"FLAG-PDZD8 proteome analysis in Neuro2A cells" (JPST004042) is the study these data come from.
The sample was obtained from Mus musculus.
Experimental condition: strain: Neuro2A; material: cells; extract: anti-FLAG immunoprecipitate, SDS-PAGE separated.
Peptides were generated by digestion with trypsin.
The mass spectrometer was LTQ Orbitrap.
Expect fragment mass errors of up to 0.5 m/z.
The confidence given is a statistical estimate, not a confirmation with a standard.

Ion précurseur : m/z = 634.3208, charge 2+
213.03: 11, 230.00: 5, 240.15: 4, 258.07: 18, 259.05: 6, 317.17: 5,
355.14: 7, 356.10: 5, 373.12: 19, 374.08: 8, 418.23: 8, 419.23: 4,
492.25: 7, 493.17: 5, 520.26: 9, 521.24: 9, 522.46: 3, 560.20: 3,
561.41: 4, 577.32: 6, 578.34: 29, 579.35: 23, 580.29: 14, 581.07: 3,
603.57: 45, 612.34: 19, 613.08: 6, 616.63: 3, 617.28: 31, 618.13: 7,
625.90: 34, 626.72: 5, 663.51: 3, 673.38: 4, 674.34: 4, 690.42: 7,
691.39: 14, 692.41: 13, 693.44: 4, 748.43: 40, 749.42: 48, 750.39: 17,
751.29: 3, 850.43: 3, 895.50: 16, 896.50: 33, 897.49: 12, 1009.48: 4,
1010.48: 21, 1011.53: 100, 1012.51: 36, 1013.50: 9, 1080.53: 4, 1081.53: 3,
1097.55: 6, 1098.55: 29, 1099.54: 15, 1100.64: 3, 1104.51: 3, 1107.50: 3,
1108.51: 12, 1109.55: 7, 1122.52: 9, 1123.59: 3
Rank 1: [+57.0215]-LSDFGLC[+57.0215]TGLK
Chance of being right: 85%
Could also be: other (confidence 15%)
Modifications: carbamidomethylation on the N-terminus and carbamidomethylation on C7; Theoretical neutral mass: 1266.6278 Da; Mass error: -0.6 ppm; Bonds covered: 8 of 10; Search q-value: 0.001; Residues the ladder does not order: G9-K11
What each peak is: 240.15 is b2-18 | 258.07 is b2 | 317.17 is y3 | 355.14 is b3-18 | 373.12 is b3 | 418.23 is y4 | 492.25 is a4 | 520.26 is b4 | 577.32 is b5 | 578.34 is y5 | 690.42 is b6 | 691.39 is y6 | 748.43 is y7 | 850.43 is b7 | 895.50 is y8 | 1010.48 is y9 | 1080.53 is y10-17 | 1081.53 is y10-17 isotope | 1097.55 is y10